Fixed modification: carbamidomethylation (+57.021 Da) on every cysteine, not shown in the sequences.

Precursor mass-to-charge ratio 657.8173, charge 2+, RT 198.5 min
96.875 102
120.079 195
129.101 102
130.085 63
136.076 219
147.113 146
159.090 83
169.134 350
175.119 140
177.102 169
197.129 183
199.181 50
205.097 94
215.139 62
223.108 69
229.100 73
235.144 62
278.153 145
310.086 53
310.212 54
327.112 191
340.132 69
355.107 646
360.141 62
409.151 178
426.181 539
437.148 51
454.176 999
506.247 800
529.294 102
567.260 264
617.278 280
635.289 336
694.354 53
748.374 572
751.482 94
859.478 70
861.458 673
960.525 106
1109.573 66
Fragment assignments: 147.113 is y1, 278.153 is y2, 506.247 is y4, 635.289 is y5, 748.374 is y6, 861.458 is y7, 960.525 is y8, 529.294 is y9^2, 355.107 is b3, 454.176 is b4, 567.260 is b5, 129.101 is y1-H2O, 130.085 is y1-NH3, 617.278 is y5-H2O, 437.148 is b4-NH3, 327.112 is a3, 426.181 is a4, 169.134 is PV-CO internal, 197.129 is PV internal, 229.100 is PM internal, 310.212 is PVL internal, 360.141 is PMM internal
Putative peptide: CN(-nh3)PVLLEPMMK [high]
Modifications: ammonia loss on N2
Calculated monoisotopic mass: 1313.6182 Da
Explained intensity: 79%
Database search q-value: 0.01
Neutral mass: 1313.620 Da
Residues the ladder does not order: C1-N2, P8-M9

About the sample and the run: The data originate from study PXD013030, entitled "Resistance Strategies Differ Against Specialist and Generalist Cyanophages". Protein digestion was performed with trypsin. Fragmentation by HCD; spectra measured on Q Exactive.